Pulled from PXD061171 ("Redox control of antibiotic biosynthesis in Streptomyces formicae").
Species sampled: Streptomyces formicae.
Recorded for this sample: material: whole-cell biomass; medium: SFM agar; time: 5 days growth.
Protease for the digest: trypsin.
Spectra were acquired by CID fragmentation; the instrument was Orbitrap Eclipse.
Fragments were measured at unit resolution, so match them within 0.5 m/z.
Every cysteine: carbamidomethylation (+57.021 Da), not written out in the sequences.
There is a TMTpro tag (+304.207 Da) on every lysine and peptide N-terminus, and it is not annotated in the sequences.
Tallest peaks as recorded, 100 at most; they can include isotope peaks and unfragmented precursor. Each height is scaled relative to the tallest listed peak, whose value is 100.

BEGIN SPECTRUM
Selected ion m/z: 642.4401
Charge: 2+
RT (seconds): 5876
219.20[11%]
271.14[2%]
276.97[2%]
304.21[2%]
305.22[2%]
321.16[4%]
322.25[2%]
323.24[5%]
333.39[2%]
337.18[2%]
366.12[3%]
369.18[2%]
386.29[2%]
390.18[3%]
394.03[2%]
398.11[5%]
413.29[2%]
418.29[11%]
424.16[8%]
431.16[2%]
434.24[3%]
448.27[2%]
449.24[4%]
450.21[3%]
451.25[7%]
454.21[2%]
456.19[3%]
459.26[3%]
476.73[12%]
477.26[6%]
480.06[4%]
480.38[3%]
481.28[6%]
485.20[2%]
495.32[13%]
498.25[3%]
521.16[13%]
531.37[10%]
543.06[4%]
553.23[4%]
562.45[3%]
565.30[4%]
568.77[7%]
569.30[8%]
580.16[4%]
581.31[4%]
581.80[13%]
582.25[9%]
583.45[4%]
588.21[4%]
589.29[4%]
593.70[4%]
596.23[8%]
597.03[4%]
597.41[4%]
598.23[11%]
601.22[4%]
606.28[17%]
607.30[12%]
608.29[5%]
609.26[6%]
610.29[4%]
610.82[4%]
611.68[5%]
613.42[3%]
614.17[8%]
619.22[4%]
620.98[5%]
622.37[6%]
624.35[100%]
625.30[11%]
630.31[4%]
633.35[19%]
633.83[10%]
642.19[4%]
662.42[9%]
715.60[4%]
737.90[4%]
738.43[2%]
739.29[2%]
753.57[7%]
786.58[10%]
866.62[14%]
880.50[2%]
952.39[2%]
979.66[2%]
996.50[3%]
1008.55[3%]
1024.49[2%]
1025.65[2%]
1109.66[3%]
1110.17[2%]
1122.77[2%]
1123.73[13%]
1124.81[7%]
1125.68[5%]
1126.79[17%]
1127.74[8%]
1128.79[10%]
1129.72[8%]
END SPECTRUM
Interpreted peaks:
| m/z | ion |
|---|---|
| 271.14 | y2-NH3 |
| 418.29 | b1 |
| 481.28 | y4-NH3 |
| 498.25 | y4 |
| 531.37 | b2 |
| 569.30 | y5 |
| 633.35 | prec-H2O 2+ |
| 715.60 | b4 |
| 753.57 | y7 |
| 786.58 | b5 |
| 866.62 | y8 |
| 1109.66 | b8 |
Top hit: LLIAAPLLR
How sure: 90%
Calculated monoisotopic mass: 1282.8661 Da
Mass error: -0.4 ppm
Backbone bonds with an ion: 5 of 8
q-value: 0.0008
Protein match: Putative integral membrane efflux protein (KY5_1802, A0A291Q4V7)
Organism: Streptomyces formicae
Precursor neutral mass: 1282.866 Da
Residues the ladder does not order: I3-A4, P6-L8